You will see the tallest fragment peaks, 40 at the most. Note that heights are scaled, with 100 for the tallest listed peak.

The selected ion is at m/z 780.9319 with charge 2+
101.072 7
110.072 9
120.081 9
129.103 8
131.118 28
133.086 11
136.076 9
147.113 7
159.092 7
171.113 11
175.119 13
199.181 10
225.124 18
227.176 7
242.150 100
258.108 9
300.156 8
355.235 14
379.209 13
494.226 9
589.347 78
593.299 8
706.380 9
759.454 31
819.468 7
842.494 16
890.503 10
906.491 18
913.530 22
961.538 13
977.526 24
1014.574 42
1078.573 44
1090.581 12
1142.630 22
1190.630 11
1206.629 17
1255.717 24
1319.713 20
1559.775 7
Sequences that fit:
1) LQLQTAM[+15.9949]GLPLGFR - 0.99
PTMs: oxidation on M7
Elemental formula: C70H117N19O19S
Theoretical neutral mass: 1559.8494 Da
Mass error: -0.1 ppm
Bonds covered: 9 of 13
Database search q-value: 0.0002
Measured neutral mass: 1559.849 Da
Residues the ladder does not order: L1-Q2, G8-L9, P10-L11, G12-F13
Peak labels:
175.119	y1
379.209	y3
589.347	y5
759.454	y7
906.491	y8
977.526	y9
1078.573	y10
1206.629	y11
1319.713	y12
242.150	b2
355.235	b3
842.494	y8-64
913.530	y9-64
1014.574	y10-64
1142.630	y11-64
1255.717	y12-64
225.124	b2-17
171.113	int. GL
101.072	imm(Q)
120.081	imm(F)

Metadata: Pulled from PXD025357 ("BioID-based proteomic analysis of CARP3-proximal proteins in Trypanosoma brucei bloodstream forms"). Species sampled: Trypanosoma brucei. Enzyme: trypsin. What were the spectra measured on? Q Exactive. The software merged each recognised isotope cluster into one peak at charge 1.